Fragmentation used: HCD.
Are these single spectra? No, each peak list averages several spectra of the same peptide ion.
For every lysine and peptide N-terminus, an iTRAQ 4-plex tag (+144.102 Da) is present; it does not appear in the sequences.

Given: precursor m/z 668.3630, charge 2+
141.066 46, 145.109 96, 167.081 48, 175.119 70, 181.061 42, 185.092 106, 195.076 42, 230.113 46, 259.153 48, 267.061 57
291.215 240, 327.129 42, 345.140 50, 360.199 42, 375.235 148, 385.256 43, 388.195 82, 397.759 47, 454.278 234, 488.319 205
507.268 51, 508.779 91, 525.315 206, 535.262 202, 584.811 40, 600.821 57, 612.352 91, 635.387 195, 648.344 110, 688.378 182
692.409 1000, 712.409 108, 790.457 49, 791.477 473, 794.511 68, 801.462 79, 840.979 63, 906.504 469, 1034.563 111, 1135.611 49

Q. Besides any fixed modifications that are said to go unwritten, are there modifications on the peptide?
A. No, there is none to report.

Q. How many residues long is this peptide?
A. Residues: 8.

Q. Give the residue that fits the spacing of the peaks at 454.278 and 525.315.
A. That is a gap of 71.037, so it matches alanine (A) (residue mass 71.037).

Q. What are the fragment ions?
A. {"y1": 291.215, "y2": 454.278, "y3": 525.315, "y4": 688.378, "y5": 801.462, "b1": 259.153, "b2": 388.195, "b3": 535.262, "b4": 648.344, "a2": 360.199, "a3": 507.268, "intact tag": 145.109}

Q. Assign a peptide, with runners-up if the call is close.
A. NEFLYAYK - 0.99